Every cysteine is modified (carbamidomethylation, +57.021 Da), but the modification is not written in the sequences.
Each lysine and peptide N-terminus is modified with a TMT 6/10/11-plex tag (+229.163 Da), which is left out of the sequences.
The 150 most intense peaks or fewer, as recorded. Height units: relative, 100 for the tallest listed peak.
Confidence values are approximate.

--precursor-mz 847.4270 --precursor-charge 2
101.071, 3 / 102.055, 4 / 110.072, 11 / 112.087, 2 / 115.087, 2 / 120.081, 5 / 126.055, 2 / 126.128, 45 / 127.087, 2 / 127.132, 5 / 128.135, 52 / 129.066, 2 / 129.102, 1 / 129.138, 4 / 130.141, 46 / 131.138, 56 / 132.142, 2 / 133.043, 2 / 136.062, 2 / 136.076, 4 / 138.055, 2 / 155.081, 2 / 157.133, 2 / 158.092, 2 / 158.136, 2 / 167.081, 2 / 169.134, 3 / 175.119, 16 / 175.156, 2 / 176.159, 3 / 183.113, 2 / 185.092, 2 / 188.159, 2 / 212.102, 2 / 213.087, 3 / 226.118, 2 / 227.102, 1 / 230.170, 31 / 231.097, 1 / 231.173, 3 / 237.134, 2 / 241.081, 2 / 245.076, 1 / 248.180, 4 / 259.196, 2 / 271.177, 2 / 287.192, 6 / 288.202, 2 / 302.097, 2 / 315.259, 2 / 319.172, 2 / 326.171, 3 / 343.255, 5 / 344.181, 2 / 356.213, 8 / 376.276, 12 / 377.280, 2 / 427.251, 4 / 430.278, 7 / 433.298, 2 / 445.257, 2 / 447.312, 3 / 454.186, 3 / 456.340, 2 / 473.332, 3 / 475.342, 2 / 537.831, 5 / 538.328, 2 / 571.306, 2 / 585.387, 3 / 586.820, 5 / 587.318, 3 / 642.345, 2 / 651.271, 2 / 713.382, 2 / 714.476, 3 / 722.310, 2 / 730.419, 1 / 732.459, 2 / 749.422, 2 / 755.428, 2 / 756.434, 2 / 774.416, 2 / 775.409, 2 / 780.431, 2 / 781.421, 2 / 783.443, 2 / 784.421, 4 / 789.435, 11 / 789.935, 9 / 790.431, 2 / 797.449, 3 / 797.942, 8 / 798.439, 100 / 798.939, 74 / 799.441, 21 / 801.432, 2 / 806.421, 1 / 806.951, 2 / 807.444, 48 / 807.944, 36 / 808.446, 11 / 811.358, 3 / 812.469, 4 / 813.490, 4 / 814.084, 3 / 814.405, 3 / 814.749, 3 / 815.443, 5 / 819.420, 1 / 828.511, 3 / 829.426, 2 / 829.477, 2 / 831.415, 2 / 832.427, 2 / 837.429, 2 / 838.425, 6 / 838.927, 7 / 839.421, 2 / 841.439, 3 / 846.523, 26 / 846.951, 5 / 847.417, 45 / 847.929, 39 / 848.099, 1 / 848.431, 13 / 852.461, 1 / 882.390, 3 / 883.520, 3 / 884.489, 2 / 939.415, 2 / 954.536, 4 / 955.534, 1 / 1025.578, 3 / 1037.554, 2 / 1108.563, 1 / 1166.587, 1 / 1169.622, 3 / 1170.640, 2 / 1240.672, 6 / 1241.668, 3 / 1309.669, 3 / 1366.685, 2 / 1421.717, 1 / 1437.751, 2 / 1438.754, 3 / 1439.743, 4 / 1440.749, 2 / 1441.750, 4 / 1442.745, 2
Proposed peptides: {"GS[Phospho]AGSAAAGPVEAAIR": "99%"}
Modified residues: phosphorylation on S2 | Elemental formula: C65[13C]4H118N20[15N]O26P | Calculated mass: 1692.8399 Da | Explained intensity: 55% | Bonds covered: 11 of 15 | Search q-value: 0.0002 | From protein: BolA-like protein 1 (Bola1, Q9D8S9) | Organism: Mus musculus | Observed mass: 1692.839 Da
Assigned peaks:
mz,ion
101.071,int(AG-CO)
102.055,E immonium
112.087,R-NH3 immonium
126.128,reporter ion
127.087,int(GP-CO)
127.132,reporter ion
128.135,reporter ion
129.066,int(AG)
129.138,reporter ion
130.141,reporter ion
131.138,reporter ion
132.142,reporter ion isotope
155.081,int(GP)
158.092,y(1)-NH3
175.119,y(1)
226.118,int(AGP)
230.170,cleaved tag
231.173,cleaved tag isotope
259.196,a(1)
271.177,y(2)-NH3
287.192,b(1)
288.202,y(2)
326.171,int(PVE)
356.213,b(2)-H3PO4
427.251,b(3)-H3PO4
430.278,y(4)
454.186,b(2)
571.306,b(5)-H3PO4
642.345,b(6)-H3PO4
651.271,b(5)-H2O
713.382,b(7)-H3PO4
722.310,b(6)-H2O
755.428,y(7)
756.434,y(7) isotope
784.421,b(8)-H3PO4
798.439,precursor-H3PO4++
798.939,precursor-H3PO4++ isotope
799.441,precursor-H3PO4++ 2nd isotope
811.358,b(7)
812.469,y(8)
838.425,precursor-H2O++
838.927,precursor-NH3++
841.439,b(9)-H3PO4
882.390,b(8)
939.415,b(9)
954.536,y(10)
955.534,y(10) isotope
1025.578,y(11)
1037.554,b(11)-H3PO4
1166.587,b(12)-H3PO4
1169.622,y(13)
1240.672,y(14)
1241.668,y(14) isotope
1309.669,y(15)-H3PO4

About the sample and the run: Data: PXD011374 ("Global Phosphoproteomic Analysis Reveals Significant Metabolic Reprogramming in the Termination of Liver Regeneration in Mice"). This one is from Mus musculus. Sample conditions: material: liver; extract: phosphopeptides (IMAC enrichment). Enzyme: trypsin. Acquisition details: instrument Q Exactive Plus, fragmentation HCD.